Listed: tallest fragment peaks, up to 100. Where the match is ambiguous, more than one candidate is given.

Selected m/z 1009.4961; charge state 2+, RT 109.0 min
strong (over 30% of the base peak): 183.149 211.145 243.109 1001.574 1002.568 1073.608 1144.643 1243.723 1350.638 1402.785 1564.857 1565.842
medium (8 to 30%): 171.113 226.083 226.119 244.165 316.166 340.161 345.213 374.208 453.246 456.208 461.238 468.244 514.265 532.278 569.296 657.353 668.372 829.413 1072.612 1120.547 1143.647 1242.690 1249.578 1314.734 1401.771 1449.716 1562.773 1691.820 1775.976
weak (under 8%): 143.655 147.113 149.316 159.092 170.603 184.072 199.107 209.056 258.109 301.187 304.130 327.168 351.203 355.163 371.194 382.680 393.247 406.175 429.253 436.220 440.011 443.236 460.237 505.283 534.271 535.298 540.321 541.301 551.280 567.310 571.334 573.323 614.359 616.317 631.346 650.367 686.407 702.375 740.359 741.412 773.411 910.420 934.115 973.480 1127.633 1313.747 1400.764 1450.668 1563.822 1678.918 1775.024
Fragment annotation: 147.11 (y1), 159.09 (imm. W), 171.11 (a2), 199.11 (b2), 327.17 (b3), 393.25 (y3), 456.21 (b4), 540.32 (y4), 541.30 (a5), 551.28 (b5-H2O), 569.30 (b5), 668.37 (b6), 973.48 (y7), 1120.55 (y8), 1249.58 (y9), 1350.64 (b11), 1449.72 (y11), 1562.77 (y12), 1691.82 (y13)
Ranked matches: {"TPQELVTEFW[Trp->Kynurenin]DQFFVK": "90%"}
Mods: oxidation to kynurenine on W10 | Chemical formula: C96H136N20O28 | Calculated mass: 2016.9833 Da | Precursor error: -2.8 ppm | Matched intensity: 17% | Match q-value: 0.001 | Source protein: Calpain catalytic domain-containing protein (SMACR_04079, A0A8S8ZMG9) | Protein positions: 17-32 | Protein's organism: Sordaria macrospora | Order not shown by the fragments: T1-P2, W10-D11, F14-V15

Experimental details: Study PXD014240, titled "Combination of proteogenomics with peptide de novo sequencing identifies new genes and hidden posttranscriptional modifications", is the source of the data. This sample is of Sordaria macrospora origin. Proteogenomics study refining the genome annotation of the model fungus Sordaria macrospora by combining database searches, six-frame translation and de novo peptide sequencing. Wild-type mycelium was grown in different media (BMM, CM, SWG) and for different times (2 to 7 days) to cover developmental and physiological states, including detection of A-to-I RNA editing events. Experimental condition: strain: R19027 (wild type); genotype: wild type; genome: PRJNA391581; material: mycelium; time: 7 days; medium: BMM liquid medium; method: trypsin digestion, pH 8. Protease: trypsin.